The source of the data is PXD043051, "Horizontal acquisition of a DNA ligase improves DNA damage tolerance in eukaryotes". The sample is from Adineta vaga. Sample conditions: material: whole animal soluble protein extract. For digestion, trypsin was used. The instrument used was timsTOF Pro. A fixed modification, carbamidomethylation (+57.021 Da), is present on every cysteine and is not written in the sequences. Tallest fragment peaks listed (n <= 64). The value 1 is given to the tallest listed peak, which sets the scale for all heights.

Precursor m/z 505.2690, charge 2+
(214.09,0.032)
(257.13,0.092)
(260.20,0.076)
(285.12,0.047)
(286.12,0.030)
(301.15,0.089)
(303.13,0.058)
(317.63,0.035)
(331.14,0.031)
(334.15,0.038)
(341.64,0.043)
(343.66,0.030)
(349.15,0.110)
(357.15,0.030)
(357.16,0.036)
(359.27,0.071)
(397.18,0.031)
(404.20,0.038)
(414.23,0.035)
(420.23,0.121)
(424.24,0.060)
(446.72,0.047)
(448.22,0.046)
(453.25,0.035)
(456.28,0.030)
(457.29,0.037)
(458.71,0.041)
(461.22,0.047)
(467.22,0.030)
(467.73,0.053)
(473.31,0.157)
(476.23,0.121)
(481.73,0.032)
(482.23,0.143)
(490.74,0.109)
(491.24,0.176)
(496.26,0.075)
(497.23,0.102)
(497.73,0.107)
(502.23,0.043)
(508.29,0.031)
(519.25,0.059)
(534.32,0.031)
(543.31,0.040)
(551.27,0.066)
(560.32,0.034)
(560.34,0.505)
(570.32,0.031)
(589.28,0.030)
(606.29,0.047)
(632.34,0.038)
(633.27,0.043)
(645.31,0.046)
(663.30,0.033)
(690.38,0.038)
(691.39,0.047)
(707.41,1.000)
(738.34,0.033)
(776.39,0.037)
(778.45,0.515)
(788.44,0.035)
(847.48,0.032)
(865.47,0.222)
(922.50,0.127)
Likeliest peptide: SGSAFSNVLK
Estimated probability: 99%
Elemental formula: C44H72N12O15 | Monoisotopic mass: 1008.5240 Da | Error: -0.6 ppm | Intensity explained: 58% | Backbone bonds with an ion: 8 of 9
Identified fragments:
ion	m/z
y6	707.41
y7	778.45
y5	560.34
y8	865.47
y4	473.31
y9	922.50
internal FSN	349.15
internal SNV	301.15
y2	260.20
parent-18^2	496.26
y3	359.27
y8-18^2	424.24
b4	303.13
b4-18	285.12
internal FSNV	448.22
y6-17	690.38
b3-18	214.09
y8-18	847.48
y4-17	456.28